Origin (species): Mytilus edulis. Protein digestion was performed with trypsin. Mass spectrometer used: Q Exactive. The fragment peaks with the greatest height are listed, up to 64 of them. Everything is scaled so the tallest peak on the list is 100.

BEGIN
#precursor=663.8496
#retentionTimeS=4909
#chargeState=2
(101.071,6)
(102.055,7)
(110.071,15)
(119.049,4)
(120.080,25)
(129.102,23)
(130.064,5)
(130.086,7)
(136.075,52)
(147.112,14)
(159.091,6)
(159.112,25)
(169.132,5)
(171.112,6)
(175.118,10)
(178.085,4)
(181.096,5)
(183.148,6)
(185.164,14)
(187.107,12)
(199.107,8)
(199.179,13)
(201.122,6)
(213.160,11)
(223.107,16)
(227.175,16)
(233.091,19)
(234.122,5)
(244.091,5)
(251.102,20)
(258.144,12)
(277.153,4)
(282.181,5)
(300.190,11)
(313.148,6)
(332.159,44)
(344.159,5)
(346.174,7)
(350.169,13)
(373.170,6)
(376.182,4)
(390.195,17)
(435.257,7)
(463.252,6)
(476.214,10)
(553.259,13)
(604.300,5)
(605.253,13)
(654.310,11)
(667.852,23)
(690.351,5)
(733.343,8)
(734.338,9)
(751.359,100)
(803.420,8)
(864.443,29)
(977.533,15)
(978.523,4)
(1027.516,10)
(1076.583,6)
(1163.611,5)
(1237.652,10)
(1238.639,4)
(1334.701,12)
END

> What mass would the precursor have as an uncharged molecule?
1325.685 Da, the result of (m/z minus 1.00728) times 2.

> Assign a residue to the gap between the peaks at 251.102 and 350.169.
The gap amounts to 99.067; the matching residue is valine (V) at residue mass 99.068.

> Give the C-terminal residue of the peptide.
Lysine, written K.

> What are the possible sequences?
YSVLLPTYNEK
Confidence: very high

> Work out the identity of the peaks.
immonium E at 102.055, y1-H2O at 129.102, y1-NH3 at 130.086, immonium Y at 136.075, y1 at 147.112, SV-CO internal at 159.112, PT-CO internal at 171.112, PT-H2O internal at 181.096, VL-CO internal at 185.164, SV internal at 187.107, PT internal at 199.107, LL-CO internal at 199.179, VL internal at 213.160, a2 at 223.107, LL internal at 227.175, b2-H2O at 233.091, NE internal at 244.091, b2 at 251.102, y2-H2O at 258.144, SVL-H2O internal at 282.181, SVL internal at 300.190, b3-H2O at 332.159, b3 at 350.169, y3-NH3 at 373.170, y6++ at 376.182, y3 at 390.195, a4 at 435.257, b4 at 463.252, PTYN internal at 476.214, y4 at 553.259, PTYNE internal at 605.253, y5 at 654.310, y6-H2O at 733.343, y6-NH3 at 734.338, y6 at 751.359, y7 at 864.443, y8 at 977.533, y9 at 1076.583

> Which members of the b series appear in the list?
b2, b3 and b4.

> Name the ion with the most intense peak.
mz=751.359; ion=y6; description=the last 6 residues (PTYNEK), charge 1+